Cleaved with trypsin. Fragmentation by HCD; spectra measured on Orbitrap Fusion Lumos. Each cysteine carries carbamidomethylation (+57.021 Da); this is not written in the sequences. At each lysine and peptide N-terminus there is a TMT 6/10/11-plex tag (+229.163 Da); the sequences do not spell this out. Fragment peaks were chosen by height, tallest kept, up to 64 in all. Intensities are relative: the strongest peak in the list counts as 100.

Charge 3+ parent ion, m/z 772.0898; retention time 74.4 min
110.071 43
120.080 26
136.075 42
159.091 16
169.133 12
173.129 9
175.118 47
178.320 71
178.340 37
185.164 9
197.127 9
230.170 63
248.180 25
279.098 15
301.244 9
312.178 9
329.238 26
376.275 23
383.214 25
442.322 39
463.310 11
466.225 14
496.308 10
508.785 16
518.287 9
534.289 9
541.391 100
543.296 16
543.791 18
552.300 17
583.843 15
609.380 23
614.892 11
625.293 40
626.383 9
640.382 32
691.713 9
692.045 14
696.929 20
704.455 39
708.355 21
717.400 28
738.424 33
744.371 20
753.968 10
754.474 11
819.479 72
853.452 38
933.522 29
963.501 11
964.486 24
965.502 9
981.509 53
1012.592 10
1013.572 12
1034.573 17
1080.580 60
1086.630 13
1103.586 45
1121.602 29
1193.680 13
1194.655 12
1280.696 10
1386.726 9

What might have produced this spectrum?
VLVYN[Deamidated]NTSIVQDEILAHR
Probability correct: 98%

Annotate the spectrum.
541.391 [b3], 819.479 [b5], 230.170 [cleaved tag], 1080.580 [y9], 981.509 [y8], 175.118 [y1], 1103.586 [b8-H2O], 110.071 [imm H], 136.075 [imm Y], 442.322 [b2], 704.455 [b4], 853.452 [y7], 738.424 [y6], 933.522 [b6], 1121.602 [b8], 329.238 [b1], 383.214 [y3], 964.486 [y8-NH3], 609.380 [y5], 1034.573 [b7], 279.098 [internal-YN[Deamidated]], 963.501 [y8-H2O], 1280.696 [y11], 312.178 [y2], 301.244 [a1]